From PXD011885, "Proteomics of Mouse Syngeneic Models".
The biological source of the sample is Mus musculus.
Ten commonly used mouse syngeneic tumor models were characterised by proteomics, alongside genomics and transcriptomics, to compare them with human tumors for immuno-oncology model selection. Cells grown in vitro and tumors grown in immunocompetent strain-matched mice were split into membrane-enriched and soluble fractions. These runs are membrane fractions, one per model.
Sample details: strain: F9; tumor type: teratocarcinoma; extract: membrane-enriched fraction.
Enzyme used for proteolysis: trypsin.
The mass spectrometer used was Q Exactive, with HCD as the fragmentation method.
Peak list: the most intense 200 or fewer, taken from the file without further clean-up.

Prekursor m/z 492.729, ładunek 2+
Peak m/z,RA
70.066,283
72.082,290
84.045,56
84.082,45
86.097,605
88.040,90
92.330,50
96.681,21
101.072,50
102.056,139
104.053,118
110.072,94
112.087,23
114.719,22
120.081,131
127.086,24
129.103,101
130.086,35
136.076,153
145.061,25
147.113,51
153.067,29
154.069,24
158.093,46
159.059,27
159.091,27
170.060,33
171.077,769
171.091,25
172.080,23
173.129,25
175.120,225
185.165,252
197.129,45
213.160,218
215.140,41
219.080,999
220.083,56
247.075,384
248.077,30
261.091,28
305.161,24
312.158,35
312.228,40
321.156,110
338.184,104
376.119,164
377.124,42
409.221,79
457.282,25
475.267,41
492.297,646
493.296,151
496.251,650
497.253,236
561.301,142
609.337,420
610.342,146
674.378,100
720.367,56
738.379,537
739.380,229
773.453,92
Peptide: DMEISAYR, 99%
Modified residues: none
Monoisotopic mass: 983.4382 Da
Matched intensity: 59%
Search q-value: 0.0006
Observed mass: 983.443 Da
Marked peaks: 175.12: y1; 338.18: y2; 409.22: y3; 496.25: y4; 609.34: y5; 738.38: y6; 247.08: b2; 376.12: b3; 158.09: y1-NH3; 321.16: y2-NH3; 720.37: y6-H2O; 88.04: a1; 219.08: a2; 261.09: internal-ME; 84.05: imm E-H2O; 86.10: imm L/I; 102.06: imm E; 104.05: imm M; 112.09: imm R-NH3; 136.08: imm Y; 220.08: a2 13C; 248.08: b2 13C; 377.12: b3 13C; 497.25: y4 13C; 610.34: y5 13C; 739.38: y6 13C